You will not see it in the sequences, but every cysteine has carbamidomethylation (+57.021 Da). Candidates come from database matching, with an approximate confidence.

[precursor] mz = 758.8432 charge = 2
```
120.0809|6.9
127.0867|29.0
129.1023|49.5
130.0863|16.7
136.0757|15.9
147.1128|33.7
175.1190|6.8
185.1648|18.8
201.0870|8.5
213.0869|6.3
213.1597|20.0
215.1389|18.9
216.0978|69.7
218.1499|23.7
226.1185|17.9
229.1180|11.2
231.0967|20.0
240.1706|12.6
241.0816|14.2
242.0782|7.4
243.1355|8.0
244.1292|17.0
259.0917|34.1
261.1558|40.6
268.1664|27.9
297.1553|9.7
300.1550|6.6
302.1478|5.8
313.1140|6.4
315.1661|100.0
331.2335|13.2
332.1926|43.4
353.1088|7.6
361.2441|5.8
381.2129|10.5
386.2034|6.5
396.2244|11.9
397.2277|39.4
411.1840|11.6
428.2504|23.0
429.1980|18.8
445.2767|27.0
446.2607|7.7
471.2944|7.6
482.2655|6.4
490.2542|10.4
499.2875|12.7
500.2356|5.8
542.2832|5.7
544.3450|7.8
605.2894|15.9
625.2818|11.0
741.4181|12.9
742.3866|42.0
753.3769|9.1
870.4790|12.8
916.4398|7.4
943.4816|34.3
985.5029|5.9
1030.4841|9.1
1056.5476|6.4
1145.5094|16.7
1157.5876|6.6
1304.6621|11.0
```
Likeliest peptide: EEIDNYKDEYAK [99%]
Modified residues: none
Theoretical neutral mass: 1515.6729 Da
Stretches of unproven order: D8-E9
Peak assignments:
ion	m/z
y1-H2O	129.10
y1-NH3	130.09
Y immonium	136.08
y1	147.11
y2	218.15
a2	231.10
b2-H2O	241.08
b2	259.09
y3	381.21
y5	625.28
y6	753.38
y7	916.44
y8	1030.48
y9	1145.51

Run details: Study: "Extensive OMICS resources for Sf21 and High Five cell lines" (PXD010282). The study's record names Spodoptera frugiperda and Trichoplusia ni. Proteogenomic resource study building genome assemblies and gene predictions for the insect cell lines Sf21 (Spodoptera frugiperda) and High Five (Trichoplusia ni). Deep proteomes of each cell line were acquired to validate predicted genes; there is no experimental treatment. The sample: strain: Sf21; material: cells; extract: tryptic peptides, high pH reversed-phase prefractionated; method: MaxQuant Andromeda peak list, HCD FTMS. The protein sample was treated with trypsin for digestion. Where isotope peaks gave a fragment's charge, it was converted to its singly charged m/z.